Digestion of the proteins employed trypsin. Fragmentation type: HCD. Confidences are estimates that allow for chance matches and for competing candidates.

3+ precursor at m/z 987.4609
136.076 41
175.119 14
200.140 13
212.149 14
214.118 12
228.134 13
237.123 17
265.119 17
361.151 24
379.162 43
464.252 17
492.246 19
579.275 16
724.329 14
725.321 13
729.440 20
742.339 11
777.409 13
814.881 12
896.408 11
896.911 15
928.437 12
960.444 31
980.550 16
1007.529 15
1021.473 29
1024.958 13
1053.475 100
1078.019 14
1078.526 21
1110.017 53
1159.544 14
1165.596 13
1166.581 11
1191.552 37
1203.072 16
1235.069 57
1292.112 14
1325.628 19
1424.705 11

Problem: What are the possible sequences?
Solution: YTNLSYIGEGAYGM(ox)VC(cam)SAYDNVNKVR
Confidence: confident

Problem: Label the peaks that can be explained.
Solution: 136.076 = imm(Y); 175.119 = y1; 200.140 = int NL-CO; 214.118 = int NV; 228.134 = int NL; 237.123 = a2; 265.119 = b2; 361.151 = b3-H2O; 379.162 = b3; 464.252 = a4; 492.246 = b4; 579.275 = b5; 724.329 = b6-H2O; 725.321 = b6-NH3; 729.440 = y6; 742.339 = b6; 814.881 = y14 2+; 896.408 = y15 2+; 896.911 = y15 2+ M+1; 928.437 = y17-CH4SO 2+; 960.444 = y17 2+; 1007.529 = y8; 1021.473 = y19-CH4SO 2+; 1024.958 = y18 2+; 1053.475 = y19 2+; 1078.019 = y20-CH4SO 2+; 1078.526 = y20-CH4SO 2+ M+1; 1110.017 = y20 2+; 1159.544 = y21-CH4SO 2+; 1165.596 = y10; 1191.552 = y21 2+; 1203.072 = y22-CH4SO 2+; 1235.069 = y22 2+; 1325.628 = y11; 1424.705 = y12

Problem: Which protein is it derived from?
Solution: Mitogen-activated protein kinase 1 (MAPK1, P28482), residues 25 to 50.

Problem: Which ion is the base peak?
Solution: Assignment for m/z 1053.475: y19 2+, i.e. the last 19 residues (GEGAYGMVCSAYDNVNKVR), charge 2+.